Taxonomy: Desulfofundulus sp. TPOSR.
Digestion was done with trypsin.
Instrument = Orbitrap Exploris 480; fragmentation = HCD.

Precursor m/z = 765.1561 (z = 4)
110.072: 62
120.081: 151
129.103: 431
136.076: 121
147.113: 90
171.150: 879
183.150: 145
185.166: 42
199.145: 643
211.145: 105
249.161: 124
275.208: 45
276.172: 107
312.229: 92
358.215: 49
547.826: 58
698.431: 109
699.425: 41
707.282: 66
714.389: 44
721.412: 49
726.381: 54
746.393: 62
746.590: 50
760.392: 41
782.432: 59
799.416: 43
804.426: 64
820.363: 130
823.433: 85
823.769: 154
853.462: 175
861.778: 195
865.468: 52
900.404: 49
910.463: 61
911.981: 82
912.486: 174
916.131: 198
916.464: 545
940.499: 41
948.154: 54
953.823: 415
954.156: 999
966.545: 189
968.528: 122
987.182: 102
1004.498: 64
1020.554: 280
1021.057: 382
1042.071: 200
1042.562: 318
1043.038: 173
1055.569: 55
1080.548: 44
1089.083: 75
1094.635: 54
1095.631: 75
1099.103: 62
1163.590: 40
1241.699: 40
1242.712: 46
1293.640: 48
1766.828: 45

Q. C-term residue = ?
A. Lysine [K].

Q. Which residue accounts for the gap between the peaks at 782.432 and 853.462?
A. Gap of 71.030 observed, consistent with residue mass 71.037 for alanine (A).

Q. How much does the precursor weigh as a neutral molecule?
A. By the relation M = (m/z − 1.00728) × 4, M is 3056.595 Da.

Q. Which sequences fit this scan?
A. VVLYDGSFHPVDSSELAFKIAASMAFKK (0.99)

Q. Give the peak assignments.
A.
147.113,y1
275.208,y2
782.432,y7
853.462,y8
966.545,y9
1094.635,y10
547.826,y10²⁺
1241.699,y11
1020.554,y19²⁺
1089.083,y20²⁺
726.381,y20³⁺
804.426,y22³⁺
823.433,y23³⁺
861.778,y24³⁺
916.131,y25³⁺
953.823,y26³⁺
199.145,b2
312.229,b3
129.103,y1-H2O
1080.548,y20-NH3²⁺
171.150,a2
276.172,int FK
110.072,immonium H
120.081,immonium F
136.076,immonium Y
823.769,y23³⁺ 13C
916.464,y25³⁺ 13C
954.156,y26³⁺ 13C
1021.057,y19²⁺ 13C
1242.712,y11 13C

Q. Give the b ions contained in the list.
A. b2 and b3.

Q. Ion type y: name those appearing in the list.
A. y1, y2, y7, y8, y9, y10, y11, y19, y20, y22, y23, y24, y25 and y26.

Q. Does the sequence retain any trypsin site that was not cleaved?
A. Total missed: 2 (after K19 and K27).